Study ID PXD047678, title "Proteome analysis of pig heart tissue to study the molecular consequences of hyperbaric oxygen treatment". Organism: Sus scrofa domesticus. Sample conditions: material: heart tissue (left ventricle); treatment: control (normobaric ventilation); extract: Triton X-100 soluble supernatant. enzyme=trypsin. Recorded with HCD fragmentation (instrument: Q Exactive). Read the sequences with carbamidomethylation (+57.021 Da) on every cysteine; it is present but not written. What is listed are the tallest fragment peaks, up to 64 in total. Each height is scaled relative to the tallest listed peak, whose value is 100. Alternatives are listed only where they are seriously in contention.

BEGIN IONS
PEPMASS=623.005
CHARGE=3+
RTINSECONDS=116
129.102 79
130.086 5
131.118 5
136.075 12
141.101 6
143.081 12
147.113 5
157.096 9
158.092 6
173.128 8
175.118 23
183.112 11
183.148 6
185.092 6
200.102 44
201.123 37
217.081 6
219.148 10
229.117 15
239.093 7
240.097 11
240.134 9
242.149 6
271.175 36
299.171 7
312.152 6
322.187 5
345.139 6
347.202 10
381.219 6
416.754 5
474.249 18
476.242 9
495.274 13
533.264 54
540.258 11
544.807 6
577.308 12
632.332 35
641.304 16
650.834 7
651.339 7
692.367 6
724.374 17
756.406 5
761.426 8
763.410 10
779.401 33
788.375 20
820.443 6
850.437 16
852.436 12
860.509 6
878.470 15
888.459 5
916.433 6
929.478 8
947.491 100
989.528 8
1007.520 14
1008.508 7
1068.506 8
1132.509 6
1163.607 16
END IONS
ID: VEKPLHGVEVFVGETAR
Estimated confidence: 0.99
Also possible: none close
Modified residues: none
Elemental formula: C84H135N23O25
Monoisotopic mass: 1865.9999 Da
Bonds covered: 12 of 16
Stretches of unproven order: V1-E2, K3-L5, T15-A16
Ions assigned: y1 at 175.118, y3 at 347.202, y4 at 476.242, y5 at 533.264, y6 at 632.332, y7 at 779.401, y8 at 878.470, y9 at 1007.520, y11 at 1163.607, y12^2 at 650.834, b2 at 229.117, b7 at 761.426, b7^2 at 381.219, b8 at 860.509, b9 at 989.528, b9^2 at 495.274, b10^2 at 544.807, y1-NH3 at 158.092, a2 at 201.123, y12^2 isotope at 651.339